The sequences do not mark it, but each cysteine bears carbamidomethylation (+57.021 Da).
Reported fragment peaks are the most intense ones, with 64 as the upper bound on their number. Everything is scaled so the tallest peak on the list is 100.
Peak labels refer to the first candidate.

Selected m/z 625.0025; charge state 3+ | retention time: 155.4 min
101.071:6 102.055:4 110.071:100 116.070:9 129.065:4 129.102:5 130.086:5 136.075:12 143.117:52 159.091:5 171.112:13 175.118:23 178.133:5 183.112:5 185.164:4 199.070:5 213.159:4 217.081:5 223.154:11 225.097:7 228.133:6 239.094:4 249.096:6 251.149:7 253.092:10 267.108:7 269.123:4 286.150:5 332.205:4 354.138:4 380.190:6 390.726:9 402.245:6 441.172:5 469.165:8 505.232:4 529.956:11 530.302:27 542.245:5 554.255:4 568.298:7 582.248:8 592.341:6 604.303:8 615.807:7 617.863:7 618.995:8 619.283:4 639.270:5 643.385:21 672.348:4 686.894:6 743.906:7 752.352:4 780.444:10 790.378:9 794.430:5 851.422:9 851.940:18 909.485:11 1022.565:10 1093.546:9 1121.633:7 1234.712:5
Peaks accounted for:
175.118  y1
402.245  y3
530.302  y4
643.385  y5
780.444  y6
390.726  y6^2
909.485  y7
1022.565  y8
1121.633  y9
1234.712  y10
617.863  y10^2
743.906  y12^2
794.430  y13^2
529.956  y13^3
851.940  y14^2
568.298  y14^3
171.112  b2
639.270  b6
752.352  b7
851.422  b8
1093.546  b10
615.807  b11^2
672.348  b12^2
286.150  y2-NH3
143.117  a2
618.995  precursor-H2O^3
185.164  LV-CO internal
199.070  DT-H2O internal
213.159  LV internal
217.081  DT internal
223.154  HL-CO internal
225.097  DH-CO internal
228.133  QV internal
249.096  EH-H2O internal
251.149  HL internal
253.092  DH internal
267.108  EH internal
354.138  TDH internal
380.190  IEH internal
469.165  DTDH internal
101.071  imm(Q)
102.055  imm(E)
110.071  imm(H)
Call: GLDTDHLVIEHIQVQR
Certainty: high, 99%
Mods: none
Elemental formula: C81H133N25O26
Precursor error: +0.2 ppm
Share of listed intensity explained: 81%
Species: Brugia malayi
Observed mass: 1871.986 Da
Order taken from the database: G1-L2, D5-H6, V14-Q15

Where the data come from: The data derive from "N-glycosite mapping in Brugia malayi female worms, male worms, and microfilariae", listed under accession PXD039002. Taxon: Brugia malayi. Sample details: material: whole worms; time: adult male; treatment: PNGase F deglycosylation in 18O water; extract: total tryptic peptides (no enrichment). Enzymatic digestion was performed using trypsin. The peptides were measured on Q Exactive.